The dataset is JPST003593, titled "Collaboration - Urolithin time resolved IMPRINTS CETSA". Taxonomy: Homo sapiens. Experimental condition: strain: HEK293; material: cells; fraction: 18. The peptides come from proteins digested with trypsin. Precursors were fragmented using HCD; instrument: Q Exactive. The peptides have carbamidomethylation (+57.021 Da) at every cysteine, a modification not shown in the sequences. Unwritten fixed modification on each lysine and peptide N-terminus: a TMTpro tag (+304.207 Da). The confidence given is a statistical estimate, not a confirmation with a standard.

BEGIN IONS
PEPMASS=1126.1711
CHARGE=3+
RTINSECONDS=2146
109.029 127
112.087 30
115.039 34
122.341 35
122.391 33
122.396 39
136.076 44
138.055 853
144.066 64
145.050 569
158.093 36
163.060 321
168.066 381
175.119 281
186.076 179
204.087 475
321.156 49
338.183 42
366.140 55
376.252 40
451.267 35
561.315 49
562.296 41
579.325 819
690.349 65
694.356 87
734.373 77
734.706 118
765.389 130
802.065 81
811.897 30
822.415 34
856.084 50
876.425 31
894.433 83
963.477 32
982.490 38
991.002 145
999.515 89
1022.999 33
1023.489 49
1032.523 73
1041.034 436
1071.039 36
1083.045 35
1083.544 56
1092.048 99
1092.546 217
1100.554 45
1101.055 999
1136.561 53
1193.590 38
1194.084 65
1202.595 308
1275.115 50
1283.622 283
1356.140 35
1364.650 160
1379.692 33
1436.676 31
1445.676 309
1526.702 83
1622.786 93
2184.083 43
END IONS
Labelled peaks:
- 175.12: y1 +R
- 338.18: y2 +Y
- 451.27: y3 +L
- 579.33: y4 +Q
- 694.36: y5 +D
- 765.39: y6 +A
- 894.43: y7 +E
- 1136.56: y9 +LE
- 1379.69: y11 +SR
- 690.35: y11(2+)
- 1622.79: y13 +NE
- 811.90: y13(2+)
- 376.25: b1 +A
- 158.09: y1-NH3
- 321.16: y2-NH3
- 561.32: y4-H2O
- 562.30: y4-NH3
- 876.43: y7-H2O
- 822.42: b12-NH3(2+)
- 138.06: HexNAc fragment
- 144.07: HexNAc fragment
- 168.07: HexNAc-2H2O
- 186.08: HexNAc-H2O
- 204.09: HexNAc
- 366.14: HexHexNAc
- 734.37: Y1(3+)
- 802.07: Y2(3+)
- 856.08: Y3(3+)
- 999.52: Y0(2+)
- 1101.06: Y1(2+)
- 1202.60: Y2(2+)
- 1283.62: Y3(2+)
- 1364.65: Y4(2+)
- 1445.68: Y5(2+)
- 112.09: immonium R-NH3
- 136.08: immonium Y
- 734.71: Y1(3+) iso1
Assignment: AN[Glycan:HexNAc2Hex6]ESRLEEADQLYR
Estimated confidence: probable
Calculated mass: 3375.4896 Da | Explained intensity: 70% | Cleavages seen: 10 of 13 | Species: Homo sapiens